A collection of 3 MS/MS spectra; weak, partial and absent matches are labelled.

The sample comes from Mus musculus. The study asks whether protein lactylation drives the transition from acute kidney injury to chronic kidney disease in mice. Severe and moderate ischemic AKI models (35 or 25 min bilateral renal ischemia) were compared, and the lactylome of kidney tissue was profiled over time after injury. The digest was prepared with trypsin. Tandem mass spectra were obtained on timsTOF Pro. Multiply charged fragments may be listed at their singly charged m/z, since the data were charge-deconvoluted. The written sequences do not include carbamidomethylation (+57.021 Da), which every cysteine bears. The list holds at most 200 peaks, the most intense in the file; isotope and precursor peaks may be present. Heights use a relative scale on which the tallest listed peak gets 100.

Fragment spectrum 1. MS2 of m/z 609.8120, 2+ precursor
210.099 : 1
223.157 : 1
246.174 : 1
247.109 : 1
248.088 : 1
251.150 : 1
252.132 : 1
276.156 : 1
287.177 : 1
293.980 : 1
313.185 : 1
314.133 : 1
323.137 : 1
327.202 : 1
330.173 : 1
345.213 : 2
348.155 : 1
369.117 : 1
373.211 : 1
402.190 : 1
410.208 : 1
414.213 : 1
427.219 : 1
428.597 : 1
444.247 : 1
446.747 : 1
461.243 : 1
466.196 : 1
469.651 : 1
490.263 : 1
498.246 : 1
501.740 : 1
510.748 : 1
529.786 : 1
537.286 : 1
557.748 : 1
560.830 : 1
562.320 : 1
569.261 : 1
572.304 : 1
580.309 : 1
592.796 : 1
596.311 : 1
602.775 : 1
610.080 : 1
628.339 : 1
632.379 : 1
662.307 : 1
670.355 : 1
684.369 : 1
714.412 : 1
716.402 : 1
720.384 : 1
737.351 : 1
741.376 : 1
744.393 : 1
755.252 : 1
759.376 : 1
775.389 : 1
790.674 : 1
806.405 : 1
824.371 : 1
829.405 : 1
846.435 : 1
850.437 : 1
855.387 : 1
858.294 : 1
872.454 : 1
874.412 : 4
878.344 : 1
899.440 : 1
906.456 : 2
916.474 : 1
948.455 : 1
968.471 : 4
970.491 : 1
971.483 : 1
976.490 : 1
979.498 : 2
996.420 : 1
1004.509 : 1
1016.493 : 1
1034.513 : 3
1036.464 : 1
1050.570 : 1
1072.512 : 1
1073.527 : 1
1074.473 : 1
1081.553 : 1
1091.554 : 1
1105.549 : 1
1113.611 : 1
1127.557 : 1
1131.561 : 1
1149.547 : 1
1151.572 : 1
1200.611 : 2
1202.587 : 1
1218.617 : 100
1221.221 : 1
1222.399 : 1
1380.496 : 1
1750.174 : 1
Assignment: HLYK[hydroxyisobutyryl]MDPTK, probability 40%
Labelled peaks: y3 345.213 | y7 968.471 | y8 1081.553 | b2 251.150 | b3 414.213 | b4 628.339 | b5 759.376 | b6 874.412 | b7 971.483 | b8 1072.512 | y3-H2O 327.202 | b5-H2O 741.376 | a2 223.157 | parent 1218.617

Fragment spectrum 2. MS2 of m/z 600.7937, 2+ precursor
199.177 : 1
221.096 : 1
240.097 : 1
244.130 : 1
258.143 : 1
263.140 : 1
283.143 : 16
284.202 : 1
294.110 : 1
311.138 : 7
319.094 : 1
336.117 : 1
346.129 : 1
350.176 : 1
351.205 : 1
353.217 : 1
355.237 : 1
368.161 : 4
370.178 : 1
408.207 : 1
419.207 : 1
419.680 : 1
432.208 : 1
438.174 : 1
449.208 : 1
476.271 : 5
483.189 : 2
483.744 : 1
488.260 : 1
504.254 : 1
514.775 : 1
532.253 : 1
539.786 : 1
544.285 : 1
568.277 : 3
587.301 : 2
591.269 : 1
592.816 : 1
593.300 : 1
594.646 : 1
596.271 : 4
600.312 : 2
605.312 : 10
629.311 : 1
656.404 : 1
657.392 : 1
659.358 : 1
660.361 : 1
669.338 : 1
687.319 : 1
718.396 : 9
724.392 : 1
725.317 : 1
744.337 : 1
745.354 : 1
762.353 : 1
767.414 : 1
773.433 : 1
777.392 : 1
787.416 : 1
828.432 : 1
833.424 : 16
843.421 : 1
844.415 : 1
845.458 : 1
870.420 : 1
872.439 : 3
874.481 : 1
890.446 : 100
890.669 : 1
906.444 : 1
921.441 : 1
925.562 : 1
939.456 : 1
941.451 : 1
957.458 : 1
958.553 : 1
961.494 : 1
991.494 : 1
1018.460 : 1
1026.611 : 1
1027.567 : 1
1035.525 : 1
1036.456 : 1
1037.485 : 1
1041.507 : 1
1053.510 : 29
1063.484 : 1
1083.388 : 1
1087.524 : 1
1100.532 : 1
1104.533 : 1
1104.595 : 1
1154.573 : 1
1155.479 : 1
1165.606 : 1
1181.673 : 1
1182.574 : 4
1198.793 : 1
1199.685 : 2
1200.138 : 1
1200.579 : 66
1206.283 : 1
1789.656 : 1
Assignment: FYGDLEK[hydroxyisobutyryl]DK, probability 90%
Calculated monoisotopic mass: 1199.5710 Da
Protein: Calreticulin (Calr, P14211)
Labelled peaks: y3 476.271 | y4 605.312 | y5 718.396 | y6 833.424 | y7 890.446 | y8 1053.510 | b2 311.138 | b3 368.161 | b4 483.189 | b5 596.271 | b6 725.317 | b7 939.456 | y2-H2O 244.130 | y4-H2O 587.301 | y6-H2O²⁺ 408.207 | y7-H2O 872.439 | b7-H2O 921.441 | b8-H2O 1036.456 | a2 283.143 | a5 568.277 | parent 1200.579 | internal YGD 336.117

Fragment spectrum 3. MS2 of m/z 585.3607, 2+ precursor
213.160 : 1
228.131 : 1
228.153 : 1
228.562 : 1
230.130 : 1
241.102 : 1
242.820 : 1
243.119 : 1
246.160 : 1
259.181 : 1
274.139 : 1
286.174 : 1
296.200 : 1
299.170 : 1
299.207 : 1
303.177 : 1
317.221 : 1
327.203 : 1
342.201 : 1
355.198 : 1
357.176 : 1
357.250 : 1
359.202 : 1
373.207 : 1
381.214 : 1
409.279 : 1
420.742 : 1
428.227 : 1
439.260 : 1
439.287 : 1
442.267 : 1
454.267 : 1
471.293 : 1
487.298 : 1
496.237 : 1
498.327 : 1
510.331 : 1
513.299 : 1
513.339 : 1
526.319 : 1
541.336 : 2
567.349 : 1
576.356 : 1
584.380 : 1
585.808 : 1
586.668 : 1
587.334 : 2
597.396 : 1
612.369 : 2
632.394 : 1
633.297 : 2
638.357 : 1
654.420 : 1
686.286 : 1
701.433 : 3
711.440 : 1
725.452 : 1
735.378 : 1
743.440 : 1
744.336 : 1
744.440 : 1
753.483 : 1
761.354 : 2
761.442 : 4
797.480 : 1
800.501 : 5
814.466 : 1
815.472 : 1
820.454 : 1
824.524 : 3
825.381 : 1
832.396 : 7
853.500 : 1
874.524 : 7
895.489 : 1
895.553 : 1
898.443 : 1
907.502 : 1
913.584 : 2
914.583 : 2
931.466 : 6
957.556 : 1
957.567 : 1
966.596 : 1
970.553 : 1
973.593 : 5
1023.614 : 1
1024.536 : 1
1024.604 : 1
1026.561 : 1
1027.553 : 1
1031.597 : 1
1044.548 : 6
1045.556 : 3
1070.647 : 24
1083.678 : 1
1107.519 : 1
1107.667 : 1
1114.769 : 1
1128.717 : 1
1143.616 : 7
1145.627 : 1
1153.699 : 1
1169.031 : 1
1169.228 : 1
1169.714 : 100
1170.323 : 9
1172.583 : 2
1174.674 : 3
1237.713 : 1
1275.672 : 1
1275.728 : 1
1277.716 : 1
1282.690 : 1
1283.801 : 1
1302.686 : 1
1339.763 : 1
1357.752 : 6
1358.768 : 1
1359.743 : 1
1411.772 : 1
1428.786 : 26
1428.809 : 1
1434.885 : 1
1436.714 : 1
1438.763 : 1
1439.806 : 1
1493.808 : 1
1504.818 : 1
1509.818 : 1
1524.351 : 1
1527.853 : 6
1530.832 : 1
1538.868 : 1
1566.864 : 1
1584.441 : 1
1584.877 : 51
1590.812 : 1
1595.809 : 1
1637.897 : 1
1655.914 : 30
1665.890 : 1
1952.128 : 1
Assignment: VPVLEK[hydroxyisobutyryl]TGIK, probability 20% / VPVLEKTGIK[hydroxyisobutyryl], probability 15%
The doubt is over which residue is modified.
Labelled peaks (first sequence): y3 317.221 | y5 632.394 | y6 761.442 | y7 874.524 | y8 973.593 | y8²⁺ 487.298 | y9 1070.647 | b3 296.200 | b4 409.279 | b7 853.500 | b9 1023.614 | y3-H2O 299.207 | parent-H2O²⁺ 576.356 | parent 1169.714